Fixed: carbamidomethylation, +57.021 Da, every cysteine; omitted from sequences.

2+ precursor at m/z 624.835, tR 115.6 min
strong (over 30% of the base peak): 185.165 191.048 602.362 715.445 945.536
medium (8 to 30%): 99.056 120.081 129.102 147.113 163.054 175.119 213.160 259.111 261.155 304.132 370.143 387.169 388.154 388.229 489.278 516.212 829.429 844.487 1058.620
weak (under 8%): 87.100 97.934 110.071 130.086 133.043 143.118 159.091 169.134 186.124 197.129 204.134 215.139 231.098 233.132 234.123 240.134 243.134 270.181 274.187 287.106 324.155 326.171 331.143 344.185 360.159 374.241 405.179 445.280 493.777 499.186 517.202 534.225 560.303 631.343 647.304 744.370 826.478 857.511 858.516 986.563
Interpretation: [Carbamyl]-M[Oxidation]ITEIITNVR 0.90
Modified residues: carbamylation on the N-terminus and oxidation on M1
Calculated mass: 1247.6544 Da
Bonds covered: 9 of 9
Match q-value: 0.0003
From protein: Vitellogenin (NEMVEDRAFT_v1g205229, A7S177)
Taxon: Nematostella vectensis
Precursor neutral mass: 1247.655 Da
Residues whose order the peaks leave open: none
Peaks accounted for: {"175.119": "y1", "274.187": "y2", "388.229": "y3", "489.278": "y4", "602.362": "y5", "715.445": "y6", "844.487": "y7", "945.536": "y8", "1058.620": "y9", "191.048": "b1", "304.132": "b2", "405.179": "b3", "534.225": "b4", "647.304": "b5", "826.478": "y7-H2O", "240.134": "b2-CH4SO", "387.169": "b3-H2O", "516.212": "b4-H2O", "163.054": "a1", "197.129": "int IT-H2O", "215.139": "int IT", "231.098": "int TE", "243.134": "int EI"}

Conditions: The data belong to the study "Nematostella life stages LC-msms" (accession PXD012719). Organism of origin: Nematostella vectensis. Enzyme: trypsin. Precursors were fragmented using HCD; instrument: Q Exactive.